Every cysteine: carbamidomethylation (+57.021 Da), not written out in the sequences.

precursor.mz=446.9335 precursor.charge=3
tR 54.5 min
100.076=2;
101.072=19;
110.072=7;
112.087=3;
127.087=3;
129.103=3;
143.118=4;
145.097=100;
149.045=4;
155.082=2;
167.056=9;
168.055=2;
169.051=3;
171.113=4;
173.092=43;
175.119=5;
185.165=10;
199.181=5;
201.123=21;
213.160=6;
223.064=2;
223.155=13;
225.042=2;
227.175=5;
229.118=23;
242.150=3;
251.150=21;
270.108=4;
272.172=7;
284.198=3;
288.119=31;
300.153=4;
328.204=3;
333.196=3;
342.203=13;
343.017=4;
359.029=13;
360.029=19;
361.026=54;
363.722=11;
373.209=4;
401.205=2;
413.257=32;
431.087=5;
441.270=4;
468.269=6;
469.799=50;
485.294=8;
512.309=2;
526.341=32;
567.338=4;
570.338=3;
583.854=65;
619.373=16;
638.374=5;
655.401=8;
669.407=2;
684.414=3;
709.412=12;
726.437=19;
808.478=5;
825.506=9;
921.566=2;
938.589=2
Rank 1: TADILVAAVGRPR
ID confidence: 0.99
Calculated mass: 1337.7779 Da; Precursor mass error: +0.6 ppm; Matched intensity: 75%; Bonds covered: 10 of 12; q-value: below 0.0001; Neutral mass: 1337.779 Da
Matched peaks: 112.087 -> R-NH3 immonium, 143.118 -> internal-VA-CO, 145.097 -> a2, 155.082 -> b2-H2O, 171.113 -> internal-VA, 173.092 -> b2, 175.119 -> y1, 185.165 -> internal-LV-CO, 199.181 -> internal-IL-CO, 201.123 -> internal-DI-CO, 213.160 -> internal-LV, 227.175 -> internal-IL, 229.118 -> internal-DI, 242.150 -> internal-VAA, 270.108 -> b3-H2O, 272.172 -> y2, 284.198 -> internal-LVA, 288.119 -> b3, 328.204 -> y6++, 342.203 -> internal-DIL, 363.722 -> y7++, 373.209 -> a4, 401.205 -> b4, 413.257 -> y8++, 441.270 -> internal-DILV, 468.269 -> y4-NH3, 469.799 -> y9++, 485.294 -> y4, 526.341 -> y10++, 567.338 -> y5-NH3, 583.854 -> y11++, 619.373 -> y12++, 638.374 -> y6-NH3, 655.401 -> y6, 709.412 -> y7-NH3, 726.437 -> y7, 808.478 -> y8-NH3, 825.506 -> y8, 921.566 -> y9-NH3, 938.589 -> y9

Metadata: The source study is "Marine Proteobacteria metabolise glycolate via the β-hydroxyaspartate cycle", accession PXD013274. Derived from Paracoccus denitrificans PD1222. Conditions of this sample: strain: PD1222; material: cells; time: mid-exponential phase; extract: SDS lysate, tryptic peptides (SP3). The sample was digested using trypsin. Data were collected on Q Exactive.